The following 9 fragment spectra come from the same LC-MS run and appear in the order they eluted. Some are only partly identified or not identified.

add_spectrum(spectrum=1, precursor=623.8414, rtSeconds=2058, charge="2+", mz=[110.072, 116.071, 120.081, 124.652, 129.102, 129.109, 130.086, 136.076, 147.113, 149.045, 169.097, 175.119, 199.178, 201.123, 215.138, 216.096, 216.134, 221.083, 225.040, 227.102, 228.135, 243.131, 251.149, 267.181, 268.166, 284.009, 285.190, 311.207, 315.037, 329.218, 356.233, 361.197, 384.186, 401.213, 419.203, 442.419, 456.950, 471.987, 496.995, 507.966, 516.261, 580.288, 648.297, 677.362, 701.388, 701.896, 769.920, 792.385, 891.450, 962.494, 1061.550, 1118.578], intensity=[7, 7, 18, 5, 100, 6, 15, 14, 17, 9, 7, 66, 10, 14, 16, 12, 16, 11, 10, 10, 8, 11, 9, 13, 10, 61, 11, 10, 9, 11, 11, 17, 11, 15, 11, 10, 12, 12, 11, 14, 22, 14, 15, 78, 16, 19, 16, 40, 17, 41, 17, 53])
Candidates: {"KGVAVDYLPER": "99%"}
Modifications: none; Elemental formula: C56H91N15O17; Matched intensity: 42%; Taxon: Homo sapiens; Order not fixed by the main ion series: Y7-L8, P9-E10
Fragment ions:
imm Y: 136.076
b2-NH3: 169.097
y1: 175.119
int. PE: 227.102
int. GVA: 228.135
b3-H2O: 267.181
b3-NH3: 268.166
b3: 285.190
b4: 356.233
y3-NH3: 384.186
y3: 401.213
y5: 677.362
y6: 792.385
y7: 891.450
y8: 962.494
y9: 1061.550
y10: 1118.578

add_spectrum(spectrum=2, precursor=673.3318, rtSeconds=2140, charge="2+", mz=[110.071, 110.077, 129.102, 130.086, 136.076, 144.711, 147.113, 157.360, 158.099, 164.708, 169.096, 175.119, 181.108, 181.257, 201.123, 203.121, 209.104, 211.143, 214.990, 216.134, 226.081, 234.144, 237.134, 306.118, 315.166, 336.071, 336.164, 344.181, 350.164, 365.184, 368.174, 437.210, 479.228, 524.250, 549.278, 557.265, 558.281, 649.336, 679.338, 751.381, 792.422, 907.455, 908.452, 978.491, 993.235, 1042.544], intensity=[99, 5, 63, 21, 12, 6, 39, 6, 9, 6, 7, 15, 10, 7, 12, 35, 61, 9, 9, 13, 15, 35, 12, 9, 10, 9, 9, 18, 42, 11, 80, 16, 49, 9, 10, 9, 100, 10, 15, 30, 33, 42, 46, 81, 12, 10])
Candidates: {"MVHADISINMSK": "99%"}
Modifications: none; Elemental formula: C56H96N16O18S2; Matched intensity: 79%; Taxon: Homo sapiens; Order not fixed by the main ion series: M1-V2, S7-I8
Fragment ions:
imm H: 110.071
y1-H2O: 129.102
y1-NH3: 130.086
y1: 147.113
int. HA-CO: 181.108
int. IS: 201.123
a2: 203.121
int. HA: 209.104
y2-H2O: 216.134
y2: 234.144
int. VH: 237.134
int. SIN: 315.166
b3-H2O: 350.164
y3: 365.184
b3: 368.174
y4: 479.228
y10-H2O^2: 549.278
y10^2: 558.281
y6: 679.338
y7: 792.422
y8: 907.455
y8+i: 908.452
y9: 978.491

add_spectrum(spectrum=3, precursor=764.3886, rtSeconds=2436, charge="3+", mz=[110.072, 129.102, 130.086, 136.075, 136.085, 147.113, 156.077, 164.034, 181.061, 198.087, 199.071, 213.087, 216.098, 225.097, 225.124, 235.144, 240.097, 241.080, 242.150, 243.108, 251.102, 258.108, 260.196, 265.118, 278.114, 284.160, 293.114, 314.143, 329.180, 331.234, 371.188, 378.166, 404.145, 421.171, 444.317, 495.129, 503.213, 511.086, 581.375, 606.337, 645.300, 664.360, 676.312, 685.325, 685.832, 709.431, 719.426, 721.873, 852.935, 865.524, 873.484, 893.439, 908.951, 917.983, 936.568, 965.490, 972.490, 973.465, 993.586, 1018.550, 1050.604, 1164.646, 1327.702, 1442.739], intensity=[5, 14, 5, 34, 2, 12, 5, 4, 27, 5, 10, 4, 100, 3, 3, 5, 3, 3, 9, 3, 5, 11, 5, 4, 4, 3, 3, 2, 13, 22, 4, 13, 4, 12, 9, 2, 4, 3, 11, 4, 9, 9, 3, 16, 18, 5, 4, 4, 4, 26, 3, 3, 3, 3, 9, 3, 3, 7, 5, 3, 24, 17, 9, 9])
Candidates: {"SQIQEYVDYNGGAGVQHIALK picked at isotope +1": "90%"}
Modifications: none; Elemental formula: C101H156N28O33; Matched intensity: 73%; Taxon: Homo sapiens; Order not fixed by the main ion series: S1-Q2, Q4-E5, Y6-V7, G14-V15
Fragment ions:
imm H: 110.072
y1-H2O: 129.102
y1-NH3: 130.086
imm Y: 136.075
y1: 147.113
b2-H2O: 198.087
b2-NH3: 199.071
b2: 216.098
int. QE-H2O: 240.097
int. QI: 242.150
int. GGAG: 243.108
int. QE: 258.108
y2: 260.196
int. EY-CO: 265.118
int. YN: 278.114
int. EY: 293.114
b3: 329.180
y3: 331.234
int. YVD: 378.166
int. QEY: 421.171
y4: 444.317
y5: 581.375
y13^2: 664.360
y6: 709.431
y14^2: 721.873
y16^2: 852.935
y8: 865.524
y17-NH3^2: 908.951
y9: 936.568
y18-H2O^2: 972.490
y10: 993.586
y11: 1050.604
y12: 1164.646
y13: 1327.702
y14: 1442.739

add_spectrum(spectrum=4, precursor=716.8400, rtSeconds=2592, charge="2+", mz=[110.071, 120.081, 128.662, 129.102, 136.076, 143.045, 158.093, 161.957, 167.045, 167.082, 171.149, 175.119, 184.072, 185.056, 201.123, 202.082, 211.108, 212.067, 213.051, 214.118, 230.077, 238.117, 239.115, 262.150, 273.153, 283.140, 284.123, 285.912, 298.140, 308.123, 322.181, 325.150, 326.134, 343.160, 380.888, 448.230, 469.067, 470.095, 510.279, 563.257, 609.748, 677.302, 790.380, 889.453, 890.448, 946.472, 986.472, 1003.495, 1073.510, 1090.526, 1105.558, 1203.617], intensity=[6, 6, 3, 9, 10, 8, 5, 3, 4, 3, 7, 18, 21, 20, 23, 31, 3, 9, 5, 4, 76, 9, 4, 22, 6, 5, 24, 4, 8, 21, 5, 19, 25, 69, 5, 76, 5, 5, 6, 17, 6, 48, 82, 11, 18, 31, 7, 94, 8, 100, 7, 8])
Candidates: {"NDLSGGVLNDWSR": "99%"}
Modifications: none; Elemental formula: C60H93N19O22; Matched intensity: 76%; Taxon: Homo sapiens; Order not fixed by the main ion series: N1-D2
Fragment ions:
y1-NH3: 158.093
y1: 175.119
int. LS: 201.123
a2: 202.082
b2-H2O: 212.067
b2-NH3: 213.051
int. GGV: 214.118
b2: 230.077
y2: 262.150
b3-H2O: 325.150
b3-NH3: 326.134
b3: 343.160
y3: 448.230
y4: 563.257
y5: 677.302
y6: 790.380
y7: 889.453
y8: 946.472
y9-NH3: 986.472
y9: 1003.495
y10: 1090.526
y11: 1203.617

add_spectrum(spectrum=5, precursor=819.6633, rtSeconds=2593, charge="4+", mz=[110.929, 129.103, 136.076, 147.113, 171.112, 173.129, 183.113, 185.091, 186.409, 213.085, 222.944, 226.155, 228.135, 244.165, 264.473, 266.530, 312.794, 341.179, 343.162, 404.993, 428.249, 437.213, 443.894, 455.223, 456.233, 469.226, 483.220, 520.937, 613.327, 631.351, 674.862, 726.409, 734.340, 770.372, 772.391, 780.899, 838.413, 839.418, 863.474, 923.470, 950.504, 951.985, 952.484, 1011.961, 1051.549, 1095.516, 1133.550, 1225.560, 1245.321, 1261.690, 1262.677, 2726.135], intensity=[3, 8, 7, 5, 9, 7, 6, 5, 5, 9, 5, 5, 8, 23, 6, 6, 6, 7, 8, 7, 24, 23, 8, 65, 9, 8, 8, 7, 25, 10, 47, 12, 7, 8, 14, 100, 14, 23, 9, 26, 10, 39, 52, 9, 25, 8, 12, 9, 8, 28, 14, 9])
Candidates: {"LGGSGTPGTSGTLSSLGGLDPDSPITSHLGQPSPK": "90%"}
Modifications: none; Elemental formula: C139H227N39O52; Matched intensity: 72%; Taxon: Homo sapiens; Order not fixed by the main ion series: L1-G2, S4-L16, G18-L19, P21-D22, P24-I25, G30-Q31, P32-S33
Fragment ions:
y1-H2O: 129.103
y1: 147.113
b2: 171.112
int. SP: 185.091
int. DP: 213.085
y2-H2O: 226.155
b3: 228.135
y2: 244.165
int. SGTP: 343.162
y4: 428.249
b6-H2O: 455.223
y15^3: 520.937
y6: 613.327
y12^2: 631.351
y13^2: 674.862
y7: 726.409
y15-NH3^2: 772.391
y15^2: 780.899
y16^2: 838.413
y8: 863.474
y18^2: 923.470
y9: 950.504
y19^2: 951.985
y19^2+i: 952.484
y10: 1051.549
y12: 1261.690

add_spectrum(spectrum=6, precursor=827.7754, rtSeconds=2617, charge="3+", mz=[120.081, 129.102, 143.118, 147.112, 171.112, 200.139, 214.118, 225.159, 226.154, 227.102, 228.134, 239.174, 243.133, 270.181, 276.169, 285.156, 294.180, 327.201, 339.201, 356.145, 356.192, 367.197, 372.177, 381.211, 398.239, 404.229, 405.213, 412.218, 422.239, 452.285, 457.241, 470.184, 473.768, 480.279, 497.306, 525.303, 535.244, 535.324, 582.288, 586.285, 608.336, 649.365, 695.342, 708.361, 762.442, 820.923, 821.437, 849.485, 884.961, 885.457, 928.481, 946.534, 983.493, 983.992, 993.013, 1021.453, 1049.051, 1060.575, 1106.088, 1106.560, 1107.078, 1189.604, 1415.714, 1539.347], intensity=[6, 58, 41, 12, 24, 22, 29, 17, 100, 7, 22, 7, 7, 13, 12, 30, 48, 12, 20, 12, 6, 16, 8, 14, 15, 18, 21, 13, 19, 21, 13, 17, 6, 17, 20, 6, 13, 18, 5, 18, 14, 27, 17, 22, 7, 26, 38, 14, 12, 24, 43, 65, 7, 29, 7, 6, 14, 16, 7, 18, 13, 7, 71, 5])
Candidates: {"GLVNLQSGAPKPEENPSLNIQFK picked at isotope +1": "90%"}
Modifications: none; Elemental formula: C110H178N30O35; Matched intensity: 77%; Taxon: Homo sapiens; Order not fixed by the main ion series: G1-L2, G8-K11, P12-E14
Fragment ions:
imm F: 120.081
y1-H2O: 129.102
a2: 143.118
y1: 147.112
b2: 171.112
int. NL-CO: 200.139
int. VN: 214.118
int. PK: 226.154
int. PE: 227.102
int. NL: 228.134
b3: 270.181
y2-H2O: 276.169
y2: 294.180
int. LVN: 327.201
int. PEE: 356.145
int. NLQ: 356.192
b4-NH3: 367.197
y3-H2O: 404.229
y3-NH3: 405.213
int. NPSL: 412.218
y3: 422.239
int. PEEN: 470.184
y8^2: 473.768
b5-NH3: 480.279
b5: 497.306
int. PSLNI: 525.303
y4: 535.324
b6-NH3: 608.336
y5: 649.365
y12^2: 708.361
y6: 762.442
prec-H2O^3: 821.437
y7: 849.485
y16^2: 884.961
y16^2+i: 885.457
y17^2: 928.481
y8: 946.534
y18-H2O^2: 983.493
y18-NH3^2: 983.992
y19^2: 1049.051
y9: 1060.575
y12: 1415.714

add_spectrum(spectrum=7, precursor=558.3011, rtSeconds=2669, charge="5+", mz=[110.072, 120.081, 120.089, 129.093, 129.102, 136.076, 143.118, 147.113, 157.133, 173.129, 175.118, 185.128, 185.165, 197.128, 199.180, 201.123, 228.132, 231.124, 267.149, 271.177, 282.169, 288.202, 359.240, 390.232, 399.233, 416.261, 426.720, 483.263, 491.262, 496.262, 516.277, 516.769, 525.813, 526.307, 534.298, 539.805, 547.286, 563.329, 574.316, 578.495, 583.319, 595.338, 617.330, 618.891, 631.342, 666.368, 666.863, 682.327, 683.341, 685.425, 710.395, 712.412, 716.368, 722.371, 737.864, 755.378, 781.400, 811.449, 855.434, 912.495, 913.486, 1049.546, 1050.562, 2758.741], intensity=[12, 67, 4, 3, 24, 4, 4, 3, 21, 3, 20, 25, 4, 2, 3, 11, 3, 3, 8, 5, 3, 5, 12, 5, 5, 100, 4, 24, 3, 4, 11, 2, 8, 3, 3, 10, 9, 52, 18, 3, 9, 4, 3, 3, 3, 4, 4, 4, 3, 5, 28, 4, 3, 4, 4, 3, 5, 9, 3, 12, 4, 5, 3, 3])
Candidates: {"IAVKMVHADISINMSKHTTFFGAIR": "99%"}
Modifications: none; Elemental formula: C125H203N35O33S2; Matched intensity: 76%; Taxon: Homo sapiens; Order not fixed by the main ion series: I1-A2, V3-H7, A8-D9, N13-K16
Fragment ions:
imm H: 110.072
imm F: 120.081
a2: 157.133
int. IS-CO: 173.129
y1: 175.118
b2: 185.128
int. IS: 201.123
int. IN: 228.132
y2-NH3: 271.177
y5^2: 282.169
y2: 288.202
y3: 359.240
b7^2: 390.232
y4-NH3: 399.233
y4: 416.261
b9^2: 483.263
y9-H2O^2: 516.277
y9-NH3^2: 516.769
b5-NH3: 526.307
b10^2: 539.805
y5: 563.329
b11-H2O^2: 574.316
b11^2: 583.319
b12-NH3^2: 631.342
y6: 710.395
y13^2: 755.378
y7: 811.449
y15^2: 855.434
y8: 912.495
y9: 1049.546

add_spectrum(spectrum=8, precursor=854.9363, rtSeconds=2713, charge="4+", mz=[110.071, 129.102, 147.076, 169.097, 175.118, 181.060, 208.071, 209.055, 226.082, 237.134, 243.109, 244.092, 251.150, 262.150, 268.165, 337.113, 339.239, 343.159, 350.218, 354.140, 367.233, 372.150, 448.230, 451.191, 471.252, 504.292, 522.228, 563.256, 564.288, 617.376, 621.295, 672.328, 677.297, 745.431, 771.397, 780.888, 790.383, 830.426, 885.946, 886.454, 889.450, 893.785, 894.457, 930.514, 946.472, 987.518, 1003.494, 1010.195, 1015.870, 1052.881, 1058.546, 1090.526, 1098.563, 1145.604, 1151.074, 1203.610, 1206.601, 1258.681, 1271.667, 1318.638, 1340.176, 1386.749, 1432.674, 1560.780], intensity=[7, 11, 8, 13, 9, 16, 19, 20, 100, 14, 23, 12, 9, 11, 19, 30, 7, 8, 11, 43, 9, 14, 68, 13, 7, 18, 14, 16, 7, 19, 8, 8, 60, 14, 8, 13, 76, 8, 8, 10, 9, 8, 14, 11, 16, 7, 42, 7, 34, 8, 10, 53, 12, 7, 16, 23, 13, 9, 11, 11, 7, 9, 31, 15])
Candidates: {"ENQPAVVHLQGQGSAIQVKNDLSGGVLNDWSR": "99%"}
Modifications: none; Elemental formula: C146H234N46O49; Matched intensity: 82%; Taxon: Homo sapiens; Order not fixed by the main ion series: E1-N2, P4-V7, L9-Q10, G11-Q12, G13-I16
Fragment ions:
imm H: 110.071
int. PA: 169.097
y1: 175.118
b2-H2O: 226.082
int. VH: 237.134
int. NQ: 243.109
b2: 244.092
int. HL: 251.150
y2: 262.150
int. PAV: 268.165
int. NDL: 343.159
int. VHL: 350.218
b3-H2O: 354.140
int. PAVV: 367.233
b3: 372.150
y3: 448.230
b4-H2O: 451.191
int. KNDL: 471.252
int. PAVVH: 504.292
b5-H2O: 522.228
y4: 563.256
int. PAVVHL: 617.376
b6-H2O: 621.295
y5: 677.297
y14^2: 780.888
y6: 790.383
y15^2: 830.426
y16-NH3^2: 885.946
y16-NH3^2+i: 886.454
y7: 889.450
y25^3: 893.785
y16^2: 894.457
y8: 946.472
y9: 1003.494
y29^3: 1015.870
y20^2: 1058.546
y10: 1090.526
b10-H2O: 1098.563
y22^2: 1151.074
y11: 1203.610
y23-NH3^2: 1206.601
y24^2: 1271.667
y12: 1318.638
y25^2: 1340.176
y13: 1432.674
y14: 1560.780

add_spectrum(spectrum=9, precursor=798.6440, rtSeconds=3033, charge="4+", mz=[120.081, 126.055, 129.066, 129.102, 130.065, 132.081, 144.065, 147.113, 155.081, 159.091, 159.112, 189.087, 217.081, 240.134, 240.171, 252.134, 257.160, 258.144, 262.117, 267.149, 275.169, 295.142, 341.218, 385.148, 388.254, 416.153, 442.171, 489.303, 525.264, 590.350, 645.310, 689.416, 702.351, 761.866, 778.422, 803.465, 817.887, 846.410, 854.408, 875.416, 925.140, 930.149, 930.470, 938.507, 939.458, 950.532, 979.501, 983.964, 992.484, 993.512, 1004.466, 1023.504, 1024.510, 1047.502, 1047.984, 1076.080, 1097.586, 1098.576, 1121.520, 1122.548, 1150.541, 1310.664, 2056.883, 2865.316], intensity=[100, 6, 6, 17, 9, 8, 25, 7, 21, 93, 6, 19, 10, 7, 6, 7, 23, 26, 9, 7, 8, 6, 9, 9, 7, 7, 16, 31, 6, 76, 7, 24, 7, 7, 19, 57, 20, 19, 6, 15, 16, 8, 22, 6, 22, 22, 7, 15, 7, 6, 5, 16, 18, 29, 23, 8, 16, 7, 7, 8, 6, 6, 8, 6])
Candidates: {"DTWGLSDEHFQPRPEAVQFFNVTTLQK picked at isotope +1": "60%", "DTWGLSDEHFQPRPEAVQ[Deamidated]FFNVTTLQK": "15%", "DTWGLSDEHFQ[Deamidated]PRPEAVQFFNVTTLQK": "15%"}
Taxon: Homo sapiens
Fragment ions for the leading candidate:
imm F: 120.081
y1-H2O: 129.102
y1: 147.113
imm W: 159.091
a2: 189.087
b2: 217.081
y2-H2O: 257.160
y2-NH3: 258.144
int. FN: 262.117
int. FF-CO: 267.149
y2: 275.169
int. FF: 295.142
b3-H2O: 385.148
y3: 388.254
b4-H2O: 442.171
y4: 489.303
int. PEAVQ: 525.264
y5: 590.350
y6: 689.416
y7: 803.465
y24^3: 930.149
y8: 950.532
y17-NH3^2: 993.512
b18^2: 1047.502
y9: 1097.586

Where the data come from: Sample source (organism): Homo sapiens. The protease here was trypsin. The experiment used HCD for fragmentation.